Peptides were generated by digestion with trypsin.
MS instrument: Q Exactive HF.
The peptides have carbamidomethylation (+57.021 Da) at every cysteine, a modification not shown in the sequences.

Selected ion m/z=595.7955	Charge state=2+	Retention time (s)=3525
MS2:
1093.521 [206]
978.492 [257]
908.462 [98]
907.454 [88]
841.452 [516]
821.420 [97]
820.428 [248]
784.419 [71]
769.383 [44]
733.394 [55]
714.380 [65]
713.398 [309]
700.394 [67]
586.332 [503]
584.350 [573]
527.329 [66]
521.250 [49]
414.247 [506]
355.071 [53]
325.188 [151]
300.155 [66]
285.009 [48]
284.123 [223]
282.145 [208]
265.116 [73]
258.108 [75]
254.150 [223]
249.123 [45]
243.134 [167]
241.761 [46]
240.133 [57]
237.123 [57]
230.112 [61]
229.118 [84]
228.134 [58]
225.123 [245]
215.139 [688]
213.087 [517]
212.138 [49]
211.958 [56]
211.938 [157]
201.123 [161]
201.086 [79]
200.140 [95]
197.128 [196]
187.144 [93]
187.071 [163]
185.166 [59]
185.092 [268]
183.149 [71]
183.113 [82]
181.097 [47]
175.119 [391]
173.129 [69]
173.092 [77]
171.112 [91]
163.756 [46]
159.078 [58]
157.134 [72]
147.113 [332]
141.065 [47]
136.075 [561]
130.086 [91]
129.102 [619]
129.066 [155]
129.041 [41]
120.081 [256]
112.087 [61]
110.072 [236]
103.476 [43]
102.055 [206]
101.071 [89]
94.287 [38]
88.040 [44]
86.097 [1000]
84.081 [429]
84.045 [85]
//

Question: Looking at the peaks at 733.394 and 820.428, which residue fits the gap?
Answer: The match is serine (S): gap 87.034, residue mass 87.032.

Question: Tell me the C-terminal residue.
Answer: R, arginine.

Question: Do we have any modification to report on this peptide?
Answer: No modification to report.

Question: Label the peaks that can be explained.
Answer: y1 +R at 175.119, y6 at 586.332, y7 +F at 733.394, y8 +S at 820.428, y9 +S at 907.454, y10 +A at 978.492, y11 +D at 1093.521, b2 +PD at 213.087, b3 +A at 284.123, a2 at 185.092, internal GGL at 228.134, L/I immonium at 86.097, D immonium at 88.040, R-NH3 immonium at 112.087, F immonium at 120.081, y9 13C at 908.462

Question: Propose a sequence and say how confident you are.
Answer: {"PDASSFPSGGLR": "85%", "PDASSFPSGGIR": "10%"}
These differ only by I and L, which have the same mass.

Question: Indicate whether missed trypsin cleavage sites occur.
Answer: It has none.

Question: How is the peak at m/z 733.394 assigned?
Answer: m/z 733.394 is assigned as y7, that is, the last 7 residues (FPSGGLR), charge 1+.